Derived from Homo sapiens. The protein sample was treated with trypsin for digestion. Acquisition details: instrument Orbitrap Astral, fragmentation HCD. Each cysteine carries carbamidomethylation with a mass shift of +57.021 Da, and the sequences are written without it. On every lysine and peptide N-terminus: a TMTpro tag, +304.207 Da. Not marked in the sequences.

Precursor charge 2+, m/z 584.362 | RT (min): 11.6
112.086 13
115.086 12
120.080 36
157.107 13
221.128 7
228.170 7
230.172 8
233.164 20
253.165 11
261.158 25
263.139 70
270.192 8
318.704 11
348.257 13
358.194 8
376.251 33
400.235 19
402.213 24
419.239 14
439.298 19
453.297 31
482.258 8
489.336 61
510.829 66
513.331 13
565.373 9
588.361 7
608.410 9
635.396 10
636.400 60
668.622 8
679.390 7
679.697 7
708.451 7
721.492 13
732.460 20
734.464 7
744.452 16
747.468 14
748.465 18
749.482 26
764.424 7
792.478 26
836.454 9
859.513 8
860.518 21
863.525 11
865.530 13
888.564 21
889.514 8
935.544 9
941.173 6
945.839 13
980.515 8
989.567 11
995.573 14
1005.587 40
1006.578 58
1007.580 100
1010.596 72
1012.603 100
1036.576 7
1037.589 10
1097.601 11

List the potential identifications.
1) ALFIRPF, probability 0.90

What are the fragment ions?
immonium R-17: 112.086
immonium F: 120.080
y2: 263.139
a1: 348.257
b1: 376.251
y3-17: 402.213
y3: 419.239
b5^2+: 453.297
b2: 489.336
a3: 608.410
b3: 636.400
y5: 679.390
a4: 721.492
b4: 749.482
y6: 792.478
b5-17: 888.564

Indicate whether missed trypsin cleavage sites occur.
None present.

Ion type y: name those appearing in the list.
y2, y3, y5 and y6.

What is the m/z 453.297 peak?
m/z 453.297 = b5^2+; the first 5 residues (ALFIR), charge 2+.